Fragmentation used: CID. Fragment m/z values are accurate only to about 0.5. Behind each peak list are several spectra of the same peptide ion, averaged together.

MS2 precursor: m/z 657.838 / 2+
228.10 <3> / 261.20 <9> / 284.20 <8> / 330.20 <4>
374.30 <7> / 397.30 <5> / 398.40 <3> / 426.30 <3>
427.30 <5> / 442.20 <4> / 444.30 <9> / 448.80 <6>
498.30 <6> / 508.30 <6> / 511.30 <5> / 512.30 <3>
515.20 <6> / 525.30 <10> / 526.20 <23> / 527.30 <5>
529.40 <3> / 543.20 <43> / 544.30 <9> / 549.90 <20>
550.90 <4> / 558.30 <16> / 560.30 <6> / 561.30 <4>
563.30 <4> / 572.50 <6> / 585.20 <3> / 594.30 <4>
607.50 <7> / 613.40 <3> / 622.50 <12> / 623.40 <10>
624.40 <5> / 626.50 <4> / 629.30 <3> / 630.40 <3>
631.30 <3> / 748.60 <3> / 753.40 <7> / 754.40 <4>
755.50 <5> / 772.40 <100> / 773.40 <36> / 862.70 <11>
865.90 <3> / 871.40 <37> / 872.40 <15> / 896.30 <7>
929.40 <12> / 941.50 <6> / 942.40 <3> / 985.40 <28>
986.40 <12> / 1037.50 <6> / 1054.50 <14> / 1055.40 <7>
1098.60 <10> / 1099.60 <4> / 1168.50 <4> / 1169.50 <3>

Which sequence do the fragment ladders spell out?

The precursor's neutral mass is 1313.661 Da, given m/z 657.838 and charge 2+.

y series from the C-terminal end, starting value H2O + H+ (19.018):
y2 261.20: +242.18 = maybe E + L/I, or K/Q + N; order not shown
y3 374.30: +113.10 = L/I
y4 560.30: +186.00 = W
y6 772.40: +212.10 = maybe D + P, or L/I + V; order not shown
y7 871.40: +99.00 = V
y8 985.40: +114.00 = N
y9 1098.60: +113.20 = L/I
MH+ exceeds the last y ion by 216.07, corresponding to maybe C + L/I, or D + T, or E + S; order not shown

b ions, from the N-terminus, starting at a proton (1.007):
b? 330.20: +329.19 = a stretch of undetermined residues
b? 444.30: +114.10 = N
b? 543.20: +98.90 = V
b? 941.50: +398.30 = a stretch of undetermined residues
b? 1054.50: +113.00 = L/I
b? 1168.50: +114.00 = N
MH+ - H2O - last b ion: 128.16 = K/Q

Partial sequence: (216.07 Da)LNV(212.10 Da)WLN(K/Q). Mass does not tell L from I, so L stands for either.

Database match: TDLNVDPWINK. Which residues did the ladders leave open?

The gap of 216.07 is TD, calculated 216.075.
The gap of 212.10 is DP, calculated 212.080.
Whole peptide: calculated 1313.662 Da, measured 1313.661.

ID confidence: fairly confident, 95%
What each peak is: 261.20 y2; 374.30 y3; 560.30 y4; 772.40 y6; 871.40 y7; 985.40 y8; 1098.60 y9; 549.90 y9++; 607.50 y10++; 330.20 b3; 444.30 b4; 543.20 b5; 941.50 b8; 1054.50 b9; 1168.50 b10; 426.30 b4-H2O; 525.30 b5-H2O; 526.20 b5-NH3; 1037.50 b9-NH3; 527.30 b5-NH3 iso1; 544.30 b5 iso1; 773.40 y6 iso1; 872.40 y7 iso1; 942.40 b8 iso1; 986.40 y8 iso1; 1055.40 b9 iso1; 1099.60 y9 iso1; 1169.50 b10 iso1